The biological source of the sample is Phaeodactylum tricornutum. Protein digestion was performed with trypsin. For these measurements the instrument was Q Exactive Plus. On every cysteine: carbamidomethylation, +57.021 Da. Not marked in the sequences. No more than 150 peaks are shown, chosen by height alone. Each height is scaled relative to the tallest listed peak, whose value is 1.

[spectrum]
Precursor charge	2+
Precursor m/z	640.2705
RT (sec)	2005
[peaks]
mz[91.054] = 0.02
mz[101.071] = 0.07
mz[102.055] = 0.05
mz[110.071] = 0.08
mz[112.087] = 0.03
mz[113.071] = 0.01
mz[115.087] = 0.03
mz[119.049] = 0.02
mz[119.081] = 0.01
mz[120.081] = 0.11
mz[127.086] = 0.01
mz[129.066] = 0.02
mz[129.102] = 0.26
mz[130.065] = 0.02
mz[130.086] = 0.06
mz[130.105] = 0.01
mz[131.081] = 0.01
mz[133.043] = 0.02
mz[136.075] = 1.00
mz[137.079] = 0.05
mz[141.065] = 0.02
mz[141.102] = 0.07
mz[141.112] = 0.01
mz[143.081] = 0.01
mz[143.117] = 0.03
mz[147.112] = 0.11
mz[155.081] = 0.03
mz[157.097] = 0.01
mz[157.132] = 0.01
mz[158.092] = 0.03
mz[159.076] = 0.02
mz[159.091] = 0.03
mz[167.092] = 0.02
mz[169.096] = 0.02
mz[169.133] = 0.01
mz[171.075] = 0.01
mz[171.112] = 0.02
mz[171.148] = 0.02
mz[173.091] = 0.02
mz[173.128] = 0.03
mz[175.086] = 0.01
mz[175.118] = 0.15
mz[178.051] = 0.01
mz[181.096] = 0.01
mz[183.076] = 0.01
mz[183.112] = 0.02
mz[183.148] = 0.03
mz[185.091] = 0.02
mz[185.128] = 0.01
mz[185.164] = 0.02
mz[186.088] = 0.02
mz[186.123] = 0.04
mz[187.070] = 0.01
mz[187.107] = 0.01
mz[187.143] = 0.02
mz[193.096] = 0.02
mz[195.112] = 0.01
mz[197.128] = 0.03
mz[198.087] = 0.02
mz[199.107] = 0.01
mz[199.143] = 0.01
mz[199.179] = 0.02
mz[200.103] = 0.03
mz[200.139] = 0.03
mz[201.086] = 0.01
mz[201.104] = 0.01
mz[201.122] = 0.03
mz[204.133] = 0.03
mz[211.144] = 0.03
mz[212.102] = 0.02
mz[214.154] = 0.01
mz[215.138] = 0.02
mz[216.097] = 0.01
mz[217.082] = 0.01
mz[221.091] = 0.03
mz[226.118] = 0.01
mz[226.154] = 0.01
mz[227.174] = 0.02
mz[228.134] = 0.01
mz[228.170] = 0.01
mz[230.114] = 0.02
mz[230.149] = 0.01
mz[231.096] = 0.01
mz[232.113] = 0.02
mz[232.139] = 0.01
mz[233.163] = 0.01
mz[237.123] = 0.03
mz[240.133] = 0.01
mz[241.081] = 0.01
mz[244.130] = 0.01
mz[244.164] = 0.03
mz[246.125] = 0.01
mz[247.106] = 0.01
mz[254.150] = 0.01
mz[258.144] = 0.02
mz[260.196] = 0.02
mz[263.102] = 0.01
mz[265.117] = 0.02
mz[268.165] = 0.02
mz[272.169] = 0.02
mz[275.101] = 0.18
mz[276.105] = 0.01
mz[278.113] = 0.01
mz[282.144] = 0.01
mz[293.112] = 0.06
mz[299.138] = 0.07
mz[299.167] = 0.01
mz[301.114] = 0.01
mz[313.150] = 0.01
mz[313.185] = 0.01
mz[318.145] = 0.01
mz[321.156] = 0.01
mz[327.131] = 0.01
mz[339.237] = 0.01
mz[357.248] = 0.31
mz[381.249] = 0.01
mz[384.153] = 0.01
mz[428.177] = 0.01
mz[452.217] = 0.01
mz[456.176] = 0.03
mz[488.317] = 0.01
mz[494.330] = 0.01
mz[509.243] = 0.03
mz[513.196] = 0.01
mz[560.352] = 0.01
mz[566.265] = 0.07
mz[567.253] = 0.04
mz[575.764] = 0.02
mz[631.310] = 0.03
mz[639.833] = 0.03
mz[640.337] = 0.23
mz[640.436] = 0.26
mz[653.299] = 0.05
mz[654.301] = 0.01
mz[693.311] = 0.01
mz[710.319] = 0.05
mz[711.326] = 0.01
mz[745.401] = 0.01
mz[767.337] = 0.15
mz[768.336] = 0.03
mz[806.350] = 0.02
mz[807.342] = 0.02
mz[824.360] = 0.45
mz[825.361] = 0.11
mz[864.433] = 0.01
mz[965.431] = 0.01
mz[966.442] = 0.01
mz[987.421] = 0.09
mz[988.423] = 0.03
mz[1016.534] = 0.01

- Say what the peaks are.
  175.118: y1 +R | 452.217: y4 +GGY | 509.243: y5 +G | 566.265: y6 +G | 653.299: y7 +S | 710.319: y8 +G | 767.337: y9 +G | 824.360: y10 +G | 987.421: y11 +Y | 293.112: b2 +(ac)-SY | 456.176: b3 +Y | 513.196: b4 +G | 158.092: y1-NH3 | 321.156: y2-NH3 | 318.145: y7-H2O^2+ | 806.350: y10-H2O | 807.342: y10-NH3 | 275.101: b2-H2O | 102.055: a1 | 265.117: a2 | 428.177: a3 | 193.096: internal YG-CO | 221.091: internal YG | 278.113: internal YGG | 299.138: internal YY-CO | 327.131: internal YY | 384.153: internal YYG | 112.087: Imm-R-NH3 | 136.075: Imm-Y | 137.079: Imm-Y isotope | 276.105: b2-H2O isotope | 654.301: y7 isotope | 711.326: y8 isotope | 768.336: y9 isotope | 825.361: y10 isotope | 988.423: y11 isotope

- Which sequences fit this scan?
  (ac)-SYYGGGSGGGGYR [99%]

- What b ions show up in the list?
  b2, b3 and b4.

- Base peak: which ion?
  The signal at m/z 136.075 corresponds to Imm-Y, namely the immonium ion of tyrosine.